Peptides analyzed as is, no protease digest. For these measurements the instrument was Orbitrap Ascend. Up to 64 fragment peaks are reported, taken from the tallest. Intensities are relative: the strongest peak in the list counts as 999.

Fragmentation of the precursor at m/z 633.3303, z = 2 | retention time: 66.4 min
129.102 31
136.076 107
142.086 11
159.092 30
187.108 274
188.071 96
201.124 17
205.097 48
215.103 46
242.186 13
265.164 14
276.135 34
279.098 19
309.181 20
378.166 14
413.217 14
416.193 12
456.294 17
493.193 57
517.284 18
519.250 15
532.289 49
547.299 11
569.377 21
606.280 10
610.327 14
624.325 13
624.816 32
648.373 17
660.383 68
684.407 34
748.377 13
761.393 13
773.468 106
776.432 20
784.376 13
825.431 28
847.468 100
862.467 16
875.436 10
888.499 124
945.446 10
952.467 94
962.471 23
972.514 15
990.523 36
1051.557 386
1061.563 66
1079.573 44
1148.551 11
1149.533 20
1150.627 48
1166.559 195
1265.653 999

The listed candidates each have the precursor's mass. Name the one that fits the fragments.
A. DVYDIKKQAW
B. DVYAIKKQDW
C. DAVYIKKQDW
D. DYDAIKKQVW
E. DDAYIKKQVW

Answer: A
For the b and y ions, the match counts are 15 for A, 7 for B, 4 for C, 4 for D and 3 for E.

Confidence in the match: 0.99
Fragment matches:
136.076  immonium Y
159.092  immonium W
187.108  a2
205.097  y1
215.103  b2
242.186  internal IK
276.135  y2
279.098  internal YD
378.166  b3
456.294  internal KKQA
493.193  b4
532.289  y4
606.280  b5
624.325  parent-18(2+)
624.816  parent-17(2+)
660.383  y5
773.468  y6
862.467  b7
888.499  y7
972.514  b8-18
990.523  b8
1051.557  y8
1061.563  b9
1150.627  y9
1265.653  parent